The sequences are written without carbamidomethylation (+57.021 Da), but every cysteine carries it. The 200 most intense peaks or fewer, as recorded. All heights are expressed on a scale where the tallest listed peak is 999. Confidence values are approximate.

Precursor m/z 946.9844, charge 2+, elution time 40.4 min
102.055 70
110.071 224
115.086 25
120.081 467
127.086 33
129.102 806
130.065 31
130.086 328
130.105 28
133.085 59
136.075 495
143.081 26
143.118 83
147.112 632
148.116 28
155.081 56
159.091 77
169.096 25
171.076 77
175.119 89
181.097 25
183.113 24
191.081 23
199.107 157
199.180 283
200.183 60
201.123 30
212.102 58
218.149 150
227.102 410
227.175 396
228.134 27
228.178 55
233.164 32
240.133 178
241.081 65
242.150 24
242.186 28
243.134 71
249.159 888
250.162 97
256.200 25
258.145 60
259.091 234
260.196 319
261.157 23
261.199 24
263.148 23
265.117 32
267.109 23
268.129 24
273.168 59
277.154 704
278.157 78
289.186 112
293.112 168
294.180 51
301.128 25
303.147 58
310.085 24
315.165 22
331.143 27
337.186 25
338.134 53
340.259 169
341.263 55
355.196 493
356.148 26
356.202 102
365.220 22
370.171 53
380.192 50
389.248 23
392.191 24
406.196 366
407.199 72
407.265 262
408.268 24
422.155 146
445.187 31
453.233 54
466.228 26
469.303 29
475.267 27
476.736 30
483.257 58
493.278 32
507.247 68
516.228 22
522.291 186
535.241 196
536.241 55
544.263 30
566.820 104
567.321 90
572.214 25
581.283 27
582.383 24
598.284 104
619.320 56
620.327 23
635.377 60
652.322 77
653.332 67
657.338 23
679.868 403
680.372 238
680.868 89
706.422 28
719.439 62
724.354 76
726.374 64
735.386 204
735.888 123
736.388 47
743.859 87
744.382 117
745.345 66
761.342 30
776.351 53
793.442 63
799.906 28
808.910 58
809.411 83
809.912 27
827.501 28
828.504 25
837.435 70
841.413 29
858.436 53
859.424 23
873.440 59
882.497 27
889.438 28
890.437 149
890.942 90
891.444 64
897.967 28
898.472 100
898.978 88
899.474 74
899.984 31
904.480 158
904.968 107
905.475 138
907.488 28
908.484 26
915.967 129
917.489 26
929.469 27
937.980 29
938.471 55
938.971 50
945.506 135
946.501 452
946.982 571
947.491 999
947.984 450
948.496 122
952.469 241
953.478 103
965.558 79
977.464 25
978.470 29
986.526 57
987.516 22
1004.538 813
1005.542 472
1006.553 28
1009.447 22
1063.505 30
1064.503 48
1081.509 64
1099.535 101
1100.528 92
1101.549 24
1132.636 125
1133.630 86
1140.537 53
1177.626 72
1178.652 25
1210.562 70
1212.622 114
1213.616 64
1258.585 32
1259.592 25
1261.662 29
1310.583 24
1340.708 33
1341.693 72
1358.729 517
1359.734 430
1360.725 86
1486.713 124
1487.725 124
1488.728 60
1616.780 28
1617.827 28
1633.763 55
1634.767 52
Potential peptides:
- LYEEPEKPNSALDFLK (prob. 99%)
Modifications: none
Precursor error: -1.3 ppm
Share of listed intensity explained: 67%
Backbone bonds with an ion: 14 of 15
Species: Homo sapiens
Measured neutral mass: 1891.954 Da
Residues the ladder does not order: S10-A11
Ions assigned: Imm-E at 102.055; Imm-F at 120.081; y(1)-H2O at 129.102; y(1)-NH3 at 130.086; y(1)-H2O+i at 130.105; Imm-Y at 136.075; y(1) at 147.112; y(1)+i at 148.116; int. EP-CO at 199.107; int. PN at 212.102; int. EP at 227.102; int. FL-CO at 233.164; int. EK-H2O at 240.133; int. EE-H2O at 241.081; y(2)-H2O at 242.186; a(2) at 249.159; a(2)+i at 250.162; int. EK at 258.145; int. EE at 259.091; y(2) at 260.196; int. FL at 261.157; y(2)+i at 261.199; int. YE-CO at 265.117; b(2) at 277.154; b(2)+i at 278.157; int. YE at 293.112; int. PEK-H2O at 337.186; int. PEK at 355.196; int. PEK+i at 356.202; int. PNSA at 370.171; b(3) at 406.196; b(3)+i at 407.199; y(3) at 407.265; y(3)+i at 408.268; int. YEE at 422.155; int. PNSAL at 483.257; a(4) at 507.247; y(4) at 522.291; b(4) at 535.241; b(4)+i at 536.241; y(10)^2 at 566.820; y(10)^2+i at 567.321; int. PNSALD at 598.284; y(5) at 635.377; y(12)^2 at 679.868; y(12)^2+i at 680.372; y(12)^2+2i at 680.868; y(13)-H2O^2 at 735.386; y(13)-H2O^2+i at 735.888; y(13)-H2O^2+2i at 736.388; b(13)^2 at 743.859; y(13)^2 at 744.382; b(6) at 761.342; y(7) at 793.442; y(14)-H2O^2 at 799.906; y(14)^2 at 808.910; y(14)^2+i at 809.411; y(14)^2+2i at 809.912; b(7) at 889.438; y(15)^2 at 890.437; y(15)^2+i at 890.942; y(15)^2+2i at 891.444; y(8) at 907.488; y(8)+i at 908.484; prec-H2O^2 at 937.980; prec-NH3^2 at 938.471; prec-NH3^2+i at 938.971; prec^2 at 946.982; prec^2+i at 947.491; y(9)-H2O at 986.526; y(9)-NH3 at 987.516; y(9) at 1004.538; y(9)+i at 1005.542; y(9)+2i at 1006.553; y(10) at 1132.636; y(10)+i at 1133.630; b(11) at 1258.585; b(11)+i at 1259.592; y(11) at 1261.662; y(12)-H2O at 1340.708; y(12)-NH3 at 1341.693; y(12) at 1358.729; y(12)+i at 1359.734; b(13) at 1486.713; b(13)+i at 1487.725; b(13)+2i at 1488.728; b(14) at 1633.763; b(14)+i at 1634.767

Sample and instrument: This sample is of Homo sapiens origin. Sample details: run type: fraction series; strain: HCCLM3; material: cells; health: hepatocellular carcinoma; method: Q Exactive, data-dependent LC-MS/MS. Acquired with HCD fragmentation.